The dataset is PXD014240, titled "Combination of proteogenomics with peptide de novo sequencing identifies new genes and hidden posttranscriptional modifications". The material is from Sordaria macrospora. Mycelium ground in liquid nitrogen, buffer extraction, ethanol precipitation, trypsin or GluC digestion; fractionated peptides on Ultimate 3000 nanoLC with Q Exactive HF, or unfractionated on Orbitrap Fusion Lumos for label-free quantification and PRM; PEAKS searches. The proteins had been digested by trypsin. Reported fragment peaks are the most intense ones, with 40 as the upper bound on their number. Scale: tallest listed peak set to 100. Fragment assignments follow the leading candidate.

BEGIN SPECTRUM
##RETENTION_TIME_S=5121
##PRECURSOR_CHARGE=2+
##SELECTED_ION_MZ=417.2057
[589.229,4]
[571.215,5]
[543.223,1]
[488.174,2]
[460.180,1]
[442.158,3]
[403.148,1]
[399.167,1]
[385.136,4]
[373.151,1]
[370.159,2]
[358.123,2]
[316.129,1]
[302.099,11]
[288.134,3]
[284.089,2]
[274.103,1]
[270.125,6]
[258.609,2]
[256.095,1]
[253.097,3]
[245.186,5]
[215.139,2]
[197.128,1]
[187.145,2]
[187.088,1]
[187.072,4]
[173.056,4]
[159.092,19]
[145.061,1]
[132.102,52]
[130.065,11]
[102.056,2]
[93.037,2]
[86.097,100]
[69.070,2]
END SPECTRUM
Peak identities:
132.102  y1
245.186  y2
173.056  b2
302.099  b3
488.174  b4
589.229  b5
284.089  b3-18
571.215  b5-18
145.061  a2
274.103  a3
460.180  a4
187.072  internal-GE
187.145  internal-TL-28
197.128  internal-TL-18
215.139  internal-TL
270.125  internal-WT-18
288.134  internal-WT
316.129  internal-EW
373.151  internal-GEW
86.097  imm L/I
102.056  imm E
159.092  imm W
Top candidate: DGEWTLI [firm]
Chemical formula: C38H56N8O13
Calculated mass: 832.3967 Da
Cleavages seen: 5 of 6
Observed mass: 832.397 Da
Residues the ladder does not order: D1-G2